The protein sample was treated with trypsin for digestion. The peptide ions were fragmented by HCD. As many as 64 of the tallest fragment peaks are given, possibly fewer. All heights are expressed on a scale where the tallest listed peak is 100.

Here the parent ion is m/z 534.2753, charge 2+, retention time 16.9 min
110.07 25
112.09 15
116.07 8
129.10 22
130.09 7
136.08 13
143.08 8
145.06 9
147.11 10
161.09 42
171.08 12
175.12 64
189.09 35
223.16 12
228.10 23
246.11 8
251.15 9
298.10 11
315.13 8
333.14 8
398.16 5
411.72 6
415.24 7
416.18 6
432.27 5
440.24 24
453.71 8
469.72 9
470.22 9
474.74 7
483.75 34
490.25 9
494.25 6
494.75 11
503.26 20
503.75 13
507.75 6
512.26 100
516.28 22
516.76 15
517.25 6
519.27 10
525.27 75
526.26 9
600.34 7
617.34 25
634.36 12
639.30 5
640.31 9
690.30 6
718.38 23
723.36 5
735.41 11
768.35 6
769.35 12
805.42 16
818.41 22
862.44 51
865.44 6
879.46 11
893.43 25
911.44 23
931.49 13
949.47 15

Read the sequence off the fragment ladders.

The neutral mass is 1066.536 Da for the 2+ precursor at m/z 534.2753.

y ladder as read from the C-terminus, with water plus a proton (19.018) as the base:
y1 175.12: +156.10 = R
y3 432.27: +257.15 = possibly E + K, or R + T (order not shown)
y5 634.36: +202.09 = possibly A + M, or T + T (order not shown)
y6 735.41: +101.05 = T
y8 879.46: +144.05 = possibly G + S (order not shown)
From the final y ion to the whole peptide (MH+): 188.08 = possibly S + T (order not shown)

Starting from a proton (1.007), the b series reads from the N-terminus:
b2 189.09: +188.08 = possibly S + T (order not shown)
b3 246.11: +57.02 = G
b4 333.14: +87.03 = S
b? 893.43: +560.29 = residues not identified by this step
(MH+ - H2O) less the final b ion: 156.10 = R

Result: {188.08}GST{202.09}{257.15}R, incomplete where a mass is shown.

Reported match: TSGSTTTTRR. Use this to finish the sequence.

Gap 188.08 -> TS (188.080)
Gap 202.09 -> TT (202.095)
Gap 257.15 -> TR (257.149)
The whole peptide comes to 1066.537 Da, against 1066.536 measured.

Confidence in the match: secure
Matched peaks: 112.09 (imm. R-NH3), 145.06 (internal SG), 161.09 (a2), 171.08 (b2-H2O), 175.12 (y1), 189.09 (b2), 228.10 (b3-H2O), 246.11 (b3), 315.13 (b4-H2O), 333.14 (b4), 411.72 (y7++), 415.24 (y3-NH3), 416.18 (b5-H2O), 432.27 (y3), 440.24 (y8++), 474.74 (y9-H2O++), 483.75 (y9++), 525.27 (precursor-H2O++), 617.34 (y5-NH3), 634.36 (y5), 718.38 (y6-NH3), 735.41 (y6), 805.42 (y7-NH3), 862.44 (y8-NH3), 865.44 (a9), 879.46 (y8), 893.43 (b9), 949.47 (y9-NH3)